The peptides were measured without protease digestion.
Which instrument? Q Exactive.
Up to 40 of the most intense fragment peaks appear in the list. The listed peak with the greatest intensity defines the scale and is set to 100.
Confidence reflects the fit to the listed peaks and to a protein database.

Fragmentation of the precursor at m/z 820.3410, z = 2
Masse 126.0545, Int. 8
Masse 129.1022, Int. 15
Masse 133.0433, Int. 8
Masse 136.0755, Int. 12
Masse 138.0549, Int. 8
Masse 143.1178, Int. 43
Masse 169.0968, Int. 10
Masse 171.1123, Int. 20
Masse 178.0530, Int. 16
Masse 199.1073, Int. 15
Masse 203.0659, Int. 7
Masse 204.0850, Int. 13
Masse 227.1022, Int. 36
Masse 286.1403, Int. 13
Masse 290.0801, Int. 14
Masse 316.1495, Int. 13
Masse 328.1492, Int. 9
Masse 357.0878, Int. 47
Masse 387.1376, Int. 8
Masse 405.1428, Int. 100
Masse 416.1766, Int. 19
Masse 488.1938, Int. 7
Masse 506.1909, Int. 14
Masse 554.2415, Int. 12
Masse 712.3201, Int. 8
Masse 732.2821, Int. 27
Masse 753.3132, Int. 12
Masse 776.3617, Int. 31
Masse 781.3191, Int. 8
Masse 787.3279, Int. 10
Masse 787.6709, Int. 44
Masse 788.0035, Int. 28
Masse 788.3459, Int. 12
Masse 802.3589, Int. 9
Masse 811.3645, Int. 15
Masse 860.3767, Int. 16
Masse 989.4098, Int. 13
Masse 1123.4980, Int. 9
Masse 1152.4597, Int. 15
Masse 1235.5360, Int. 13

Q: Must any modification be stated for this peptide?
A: Yes. Modification entry: carbamidomethylation on C14.

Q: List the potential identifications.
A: GIDSDYEKPETPEC(cam)
Posterior probability: 99%

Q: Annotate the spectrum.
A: 133.0433 = C(cam) immonium, 136.0755 = Y immonium, 143.1178 = a2, 171.1123 = b2, 199.1073 = int TP, 203.0659 = int DS, 227.1022 = int PE, 286.1403 = b3, 290.0801 = y2-H2O, 316.1495 = int IDS, 328.1492 = int PET, 387.1376 = y3-H2O, 405.1428 = y3, 488.1938 = b5, 506.1909 = y4, 554.2415 = int PETPE, 732.2821 = y6, 860.3767 = y7, 989.4098 = y8, 1235.5360 = b11

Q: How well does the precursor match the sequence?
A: Theoretical m/z = 820.3432, thus error = -2.7 ppm.